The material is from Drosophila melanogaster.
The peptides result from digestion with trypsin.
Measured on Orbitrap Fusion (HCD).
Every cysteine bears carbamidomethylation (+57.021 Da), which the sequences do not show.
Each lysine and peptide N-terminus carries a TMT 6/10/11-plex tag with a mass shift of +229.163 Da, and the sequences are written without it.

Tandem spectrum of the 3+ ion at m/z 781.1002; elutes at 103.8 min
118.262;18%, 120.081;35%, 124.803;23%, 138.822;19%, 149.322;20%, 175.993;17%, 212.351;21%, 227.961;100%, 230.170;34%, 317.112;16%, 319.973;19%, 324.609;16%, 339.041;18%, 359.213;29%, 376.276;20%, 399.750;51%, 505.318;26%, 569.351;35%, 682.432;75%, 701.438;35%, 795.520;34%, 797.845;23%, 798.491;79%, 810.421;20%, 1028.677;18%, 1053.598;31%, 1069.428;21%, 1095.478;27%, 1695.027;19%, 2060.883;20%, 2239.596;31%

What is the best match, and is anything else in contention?
EPLIIEEIFDDPPVEK (prob. 99%)

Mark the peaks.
[(376.276, "y1+"), (505.318, "y2+"), (701.438, "y4+"), (798.491, "y5+"), (399.750, "y5++"), (359.213, "b1+"), (569.351, "b3+"), (682.432, "b4+"), (795.520, "b5+"), (1053.598, "b7+"), (120.081, "imm(F)"), (230.170, "intact tag")]

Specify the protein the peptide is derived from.
Polynucleotide 5'-hydroxyl-kinase NOL9 (CG8414, A1ZA92), residues 375 to 390.